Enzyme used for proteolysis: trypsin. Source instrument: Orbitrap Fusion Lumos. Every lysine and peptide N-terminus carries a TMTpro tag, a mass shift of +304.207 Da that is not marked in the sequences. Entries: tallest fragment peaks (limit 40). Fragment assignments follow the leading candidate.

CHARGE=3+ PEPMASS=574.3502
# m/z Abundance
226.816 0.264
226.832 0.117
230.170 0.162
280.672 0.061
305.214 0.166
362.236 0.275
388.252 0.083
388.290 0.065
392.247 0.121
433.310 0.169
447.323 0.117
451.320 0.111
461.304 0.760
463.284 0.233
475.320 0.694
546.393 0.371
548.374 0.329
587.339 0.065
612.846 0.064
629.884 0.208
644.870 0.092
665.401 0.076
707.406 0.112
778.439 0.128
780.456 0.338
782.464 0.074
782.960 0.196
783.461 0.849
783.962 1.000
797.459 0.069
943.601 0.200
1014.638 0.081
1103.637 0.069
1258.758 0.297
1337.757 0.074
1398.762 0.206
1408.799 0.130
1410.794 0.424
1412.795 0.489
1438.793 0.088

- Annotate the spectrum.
  * 451.320 = y1
* 548.374 = y2
* 943.601 = y6
* 1014.638 = y7
* 1258.758 = y9
* 629.884 = y9++
* 665.401 = y10++
* 392.247 = b1
* 463.284 = b2
* 707.406 = b4
* 778.439 = b5
* 587.339 = b9++
* 433.310 = y1-H2O
* 305.214 = tag ion

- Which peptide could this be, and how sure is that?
  SAPFAPAARPK
Confidence: very strong
Other candidates: none close

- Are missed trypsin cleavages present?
  Zero missed sites.

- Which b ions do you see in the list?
  b1, b2, b4, b5 and b9.